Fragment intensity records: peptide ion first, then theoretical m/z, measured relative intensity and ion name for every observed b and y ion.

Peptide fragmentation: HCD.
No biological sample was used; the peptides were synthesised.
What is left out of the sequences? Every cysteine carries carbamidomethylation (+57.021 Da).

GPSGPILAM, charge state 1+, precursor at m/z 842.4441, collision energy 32
150.06 5 y1
155.08 25 b2
242.11 28 b3
299.14 29 b4
334.18 7 y3
396.19 21 b5
509.27 91 b6
544.32 45 y5
601.34 7 y6
622.36 100 b7
693.39 58 b8

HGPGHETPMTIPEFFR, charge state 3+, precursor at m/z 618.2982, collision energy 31
175.12 8 y1
195.09 3 b2
243.61 8 b5^2+
308.14 16 b6^2+
348.18 24 y5^2+
349.16 2 b4
358.66 20 b7^2+
407.19 7 b8^2+
469.26 11 y3
472.71 11 b9^2+
486.22 10 b5
523.23 7 b10^2+
569.29 7 y9^2+
598.30 9 y4
615.26 7 b6
695.35 100 y5
716.31 22 b7
808.44 11 y6
813.36 2 b8
909.48 24 y7
1040.52 11 y8
1045.45 6 b10
1137.58 17 y9
1158.54 2 b11

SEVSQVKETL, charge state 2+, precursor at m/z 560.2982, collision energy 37
132.10 11 y1
217.08 100 b2
233.15 8 y2
316.15 9 b3
362.19 1 y3
403.18 2 b4
490.29 29 y4
531.24 2 b5
589.36 12 y5
630.31 2 b6
717.41 2 y6
804.45 11 y7
887.45 3 b8
903.51 3 y8

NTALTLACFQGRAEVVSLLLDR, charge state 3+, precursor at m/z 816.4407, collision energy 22
216.10 31 b2
287.14 23 b3
400.22 23 b4
403.23 8 y3
501.27 15 b5
614.35 8 b6
664.39 15 y12^2+
667.34 15 b12^2+
702.86 8 b13^2+
728.42 8 y13^2+
767.38 15 b14^2+
801.95 15 y14^2+
815.50 8 y7
866.45 8 b16^2+
881.97 38 y15^2+
914.57 8 y8
917.49 85 y16^2+
974.03 38 y17^2+
1024.55 100 y18^2+
1081.09 62 y19^2+
1116.61 46 y20^2+

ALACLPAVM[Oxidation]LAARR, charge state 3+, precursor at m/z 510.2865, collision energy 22
185.13 25 b2
256.17 5 b3
416.20 2 b4
500.79 32 y9^2+
529.28 2 b5
557.33 15 y10^2+
637.35 34 y11^2+
672.87 100 y12^2+
729.41 1 y13^2+

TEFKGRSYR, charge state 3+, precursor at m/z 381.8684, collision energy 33
175.12 4 y1
231.10 6 b2
319.67 26 y5^2+
338.18 3 y2
383.72 83 y6^2+
425.21 9 y3
457.25 100 y7^2+
521.78 68 y8^2+

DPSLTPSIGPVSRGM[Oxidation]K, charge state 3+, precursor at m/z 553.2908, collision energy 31
147.11 12 y1
213.09 22 b2
294.15 1 y2
300.12 26 b3
351.17 1 y3
395.72 12 y7^2+
413.20 7 b4
424.23 19 y8^2+
480.77 9 y9^2+
507.27 2 y4
514.25 17 b5
524.28 12 y10^2+
572.81 100 y11^2+
594.30 8 y5
623.33 53 y12^2+
679.88 8 y13^2+
693.37 4 y6
698.34 4 b7
723.39 18 y14^2+
790.42 19 y7
847.45 34 y8
868.44 1 b9
960.53 6 y9
1047.56 7 y10
1144.61 6 y11

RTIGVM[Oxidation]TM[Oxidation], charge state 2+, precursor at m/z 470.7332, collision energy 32
166.05 76 y1
258.16 6 b2
267.10 61 y2
337.69 11 b6^2+
371.24 15 b3
388.21 2 b7^2+
414.14 11 y3
428.26 28 b4
527.33 100 b5
674.37 57 b6
775.41 18 b7

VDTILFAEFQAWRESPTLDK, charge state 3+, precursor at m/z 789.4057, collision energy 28
147.11 5 y1
215.10 16 b2
262.14 6 y2
316.15 29 b3
375.22 3 y3
429.23 13 b4
542.32 6 b5
566.29 2 y9^2+
573.32 7 y5
601.81 3 y10^2+
660.36 3 y6
665.84 3 y11^2+
689.39 2 b6
739.38 12 y12^2+
789.40 20 y7
803.90 17 y13^2+
839.42 50 y14^2+
912.95 100 y15^2+
945.50 2 y8
969.49 89 y16^2+
1026.03 12 y17^2+
1076.56 14 y18^2+
1131.58 2 y9
1134.07 9 y19^2+
1202.62 3 y10

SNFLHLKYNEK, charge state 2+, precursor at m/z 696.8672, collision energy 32
147.11 29 y1
202.08 100 b2
276.16 16 y2
349.15 78 b3
390.20 23 y3
462.23 8 b4
466.25 25 y7^2+
522.80 7 y8^2+
553.26 26 y4
596.33 14 y9^2+
599.29 33 b5
623.81 5 b10^2+
681.36 34 y5
712.38 21 b6
794.44 33 y6
840.47 7 b7
931.50 60 y7
1044.58 21 y8
1191.65 8 y9

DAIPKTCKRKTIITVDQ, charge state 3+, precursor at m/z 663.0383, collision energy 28
147.08 87 y1
187.07 28 b2
262.10 100 y2
300.16 15 b3
361.17 6 y3
462.22 6 y4
537.32 1 y9^2+
575.30 4 y5
626.35 3 b6
706.91 9 b12^2+
731.91 3 y12^2+
763.45 28 b13^2+
795.95 3 y13^2+
813.97 32 b14^2+
844.48 92 y14^2+
863.51 77 b15^2+
901.02 3 y15^2+
921.02 70 b16^2+

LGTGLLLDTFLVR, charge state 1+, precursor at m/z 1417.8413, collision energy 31
175.12 17 y1
274.19 3 y2
329.18 2 b4
387.27 2 y3
442.27 4 b5
534.34 5 y4
555.35 4 b6
635.39 100 y5
668.43 2 b7
750.41 5 y6
783.46 3 b8
863.50 2 y7
884.51 2 b9
1031.58 4 b10
1089.67 1 y9
1144.66 3 b11
1146.69 2 y10
1243.73 2 b12
1247.74 3 y11

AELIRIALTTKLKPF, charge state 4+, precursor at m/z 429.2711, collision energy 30
166.09 8 y1
201.09 30 b2
263.14 70 y2
316.71 7 y5^2+
367.23 8 y6^2+
391.23 11 y3
417.76 11 y7^2+
429.94 4 y11^3+
467.64 16 y12^3+
474.30 3 y8^2+
484.65 4 b13^3+
504.32 12 y4
505.33 100 y13^3+
548.35 42 y14^3+
632.41 14 y5
644.41 3 y11^2+
696.44 10 b6
700.95 4 y12^2+
733.46 12 y6
834.51 8 y7

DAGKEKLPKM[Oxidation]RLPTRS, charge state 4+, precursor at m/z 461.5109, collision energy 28
187.07 11 b2
367.88 39 y9^3+
371.71 11 b7^2+
405.57 6 y10^3+
448.27 11 y11^3+
491.29 6 y12^3+
501.23 11 b5
533.98 6 y13^3+
551.31 78 y9^2+
552.99 100 y14^3+
576.67 11 y15^3+
607.86 6 y10^2+
629.33 11 b6
742.41 6 b7